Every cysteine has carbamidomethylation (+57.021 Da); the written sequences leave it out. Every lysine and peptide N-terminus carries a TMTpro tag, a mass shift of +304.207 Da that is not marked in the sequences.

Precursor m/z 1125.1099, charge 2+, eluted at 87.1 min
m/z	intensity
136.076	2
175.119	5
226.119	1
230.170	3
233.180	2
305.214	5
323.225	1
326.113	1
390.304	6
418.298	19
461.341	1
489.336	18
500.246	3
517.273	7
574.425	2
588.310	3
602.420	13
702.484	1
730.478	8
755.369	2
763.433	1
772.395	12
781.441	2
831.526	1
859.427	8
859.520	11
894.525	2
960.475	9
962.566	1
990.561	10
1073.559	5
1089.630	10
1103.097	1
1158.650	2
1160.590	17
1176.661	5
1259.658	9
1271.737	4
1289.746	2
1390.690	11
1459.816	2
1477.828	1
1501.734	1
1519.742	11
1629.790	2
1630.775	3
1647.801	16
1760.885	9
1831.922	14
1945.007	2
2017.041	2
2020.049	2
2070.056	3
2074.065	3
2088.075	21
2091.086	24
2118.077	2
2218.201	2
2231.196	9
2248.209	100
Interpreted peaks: {"y1": 175.119, "y5": 517.273, "y6": 588.310, "y8": 772.395, "y9": 859.427, "y10": 960.475, "y11": 1073.559, "y12": 1160.590, "y13": 1259.658, "y14": 1390.690, "y15": 1519.742, "y16": 1647.801, "y17": 1760.885, "y18": 1831.922, "b1": 418.298, "b2": 489.336, "b3": 602.420, "b4": 730.478, "b5": 859.520, "b6": 990.561, "b7": 1089.630, "b8": 1176.661, "b9": 1289.746, "b11": 1477.828, "y5-NH3": 500.246, "y8-NH3": 755.369, "y15-H2O": 1501.734, "y16-H2O": 1629.790, "y16-NH3": 1630.775, "b8-H2O": 1158.650, "b9-H2O": 1271.737, "b11-H2O": 1459.816, "a1": 390.304, "a2": 461.341, "a3": 574.425, "a4": 702.484, "a5": 831.526, "a6": 962.566, "cleaved tag": 305.214}
ID: LAIQEMVSLTSPSAPASSR [very high]
PTMs: only the fixed ones
Theoretical neutral mass: 2248.2058 Da
Precursor mass error: -0.2 ppm
Matched intensity: 59%
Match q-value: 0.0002
Measured neutral mass: 2248.205 Da

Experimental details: The sample under study is from Rattus norvegicus. The sample: material: hippocampus; time: aged (70 weeks old at start); tmt mix: ethanol gavage and water gavage rats; fraction: 14. The enzyme used for digestion was trypsin. Spectra from Q Exactive HF.